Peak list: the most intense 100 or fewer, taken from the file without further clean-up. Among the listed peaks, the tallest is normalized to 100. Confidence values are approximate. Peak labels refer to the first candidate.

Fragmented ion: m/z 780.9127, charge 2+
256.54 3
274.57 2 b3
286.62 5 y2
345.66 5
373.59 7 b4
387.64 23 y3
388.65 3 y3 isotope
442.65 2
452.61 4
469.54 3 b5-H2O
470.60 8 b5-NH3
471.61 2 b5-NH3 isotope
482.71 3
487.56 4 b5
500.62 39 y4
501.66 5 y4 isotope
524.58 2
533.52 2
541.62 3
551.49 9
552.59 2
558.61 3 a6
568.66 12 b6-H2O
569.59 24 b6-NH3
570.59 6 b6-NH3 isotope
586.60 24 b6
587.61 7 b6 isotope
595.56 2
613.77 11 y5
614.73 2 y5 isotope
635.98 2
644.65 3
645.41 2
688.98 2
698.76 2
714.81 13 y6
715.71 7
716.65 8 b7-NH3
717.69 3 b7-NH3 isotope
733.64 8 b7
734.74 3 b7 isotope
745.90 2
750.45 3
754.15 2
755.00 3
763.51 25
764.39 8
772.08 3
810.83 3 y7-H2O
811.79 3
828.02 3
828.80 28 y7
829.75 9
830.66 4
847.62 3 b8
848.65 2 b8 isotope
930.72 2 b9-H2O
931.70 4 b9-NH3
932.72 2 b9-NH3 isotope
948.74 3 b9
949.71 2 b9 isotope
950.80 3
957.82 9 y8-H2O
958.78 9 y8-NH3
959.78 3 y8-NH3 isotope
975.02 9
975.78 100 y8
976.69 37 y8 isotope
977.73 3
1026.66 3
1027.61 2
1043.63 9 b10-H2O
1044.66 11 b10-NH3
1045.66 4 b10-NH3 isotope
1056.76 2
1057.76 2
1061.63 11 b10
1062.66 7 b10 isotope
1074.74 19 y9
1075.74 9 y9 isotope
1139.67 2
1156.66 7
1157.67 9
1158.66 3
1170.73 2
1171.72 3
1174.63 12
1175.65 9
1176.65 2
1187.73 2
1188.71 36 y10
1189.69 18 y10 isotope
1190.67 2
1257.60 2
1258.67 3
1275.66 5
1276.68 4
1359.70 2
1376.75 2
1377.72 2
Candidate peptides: {"GTDVNVFNTILTTR[+10.0083]": 0.99}
Matched intensity: 72%
Cleavages seen: 10 of 13
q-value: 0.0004
Protein match: Annexin A1 (ANXA1, P04083)
Measured neutral mass: 1559.811 Da
Residues the ladder does not order: G1-D3, T13-R14

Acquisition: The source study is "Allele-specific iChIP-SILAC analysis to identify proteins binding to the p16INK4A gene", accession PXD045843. Sample species: Homo sapiens. The sample: strain: HCT116; material: cells; treatment: anti-FLAG immunoprecipitation (iChIP of p16INK4A locus). The proteins underwent trypsin digestion. Fragmentation: CID; instrument: LTQ Orbitrap Velos. Fragment tolerance: 0.5 m/z.